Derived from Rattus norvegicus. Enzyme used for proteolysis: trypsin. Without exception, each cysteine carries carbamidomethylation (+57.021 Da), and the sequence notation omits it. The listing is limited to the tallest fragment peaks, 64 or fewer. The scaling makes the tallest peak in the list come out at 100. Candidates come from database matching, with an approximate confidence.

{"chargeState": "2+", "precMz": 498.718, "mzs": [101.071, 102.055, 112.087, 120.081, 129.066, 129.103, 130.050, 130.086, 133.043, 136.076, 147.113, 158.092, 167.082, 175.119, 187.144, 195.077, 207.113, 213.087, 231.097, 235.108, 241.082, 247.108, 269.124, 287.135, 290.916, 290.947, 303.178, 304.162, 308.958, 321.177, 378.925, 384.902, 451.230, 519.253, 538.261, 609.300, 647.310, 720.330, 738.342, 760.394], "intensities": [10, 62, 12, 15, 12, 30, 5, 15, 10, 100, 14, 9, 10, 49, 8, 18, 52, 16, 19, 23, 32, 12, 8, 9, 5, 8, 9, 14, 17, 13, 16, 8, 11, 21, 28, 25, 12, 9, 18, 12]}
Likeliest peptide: EEEASFER
Reliability: 0.99
Could also be: none
PTMs: none
Formula: C41H61N11O18
Explained intensity: 40%
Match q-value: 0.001
Measured neutral mass: 995.421 Da
Cleavage: one end was not made by the enzyme
Order not shown by the fragments: none
Ion assignments: a1+ at 102.055, y1+ at 175.119, b2-H2O+ at 241.082, y4+ at 538.261, y5+ at 609.300, a2+ at 231.097, y6+ at 738.342, F immonium at 120.081, y2+ at 304.162, R-NH3 immonium at 112.087, y3+ at 451.230, y1-NH3+ at 158.092, y6-H2O+ at 720.330, y2-NH3+ at 287.135